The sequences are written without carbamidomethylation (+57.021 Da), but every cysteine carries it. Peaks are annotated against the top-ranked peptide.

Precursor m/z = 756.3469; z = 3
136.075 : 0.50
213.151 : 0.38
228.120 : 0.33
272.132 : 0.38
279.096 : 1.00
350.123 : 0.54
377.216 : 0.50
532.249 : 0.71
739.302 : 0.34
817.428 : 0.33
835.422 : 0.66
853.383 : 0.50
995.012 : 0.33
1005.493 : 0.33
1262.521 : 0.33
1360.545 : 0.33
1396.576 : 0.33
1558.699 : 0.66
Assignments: 532.25 y5 | 835.42 y8 | 1005.49 y10 | 1558.70 y15 | 853.38 y16^2 | 279.10 b2 | 1262.52 b11 | 136.08 immonium Y
Peptide: YDALVM[Oxidation]VDDSHAVGFVGENGR (90%)
Calculated monoisotopic mass: 2266.0324 Da
Precursor mass error: -6.0 ppm
Explained intensity: 55%
Bond coverage: 6 of 20
Precursor neutral mass: 2266.019 Da
Stretches of unproven order: Y1-D2, A3-V5, V7-H11, A12-V13, G14-V16, G17-R21

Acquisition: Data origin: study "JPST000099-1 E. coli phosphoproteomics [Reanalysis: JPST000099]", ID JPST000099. Taxonomy: Escherichia coli. Sample conditions: extract: phosphopeptide enrichment. Proteins were digested with trypsin. Data acquired on TripleTOF 5600.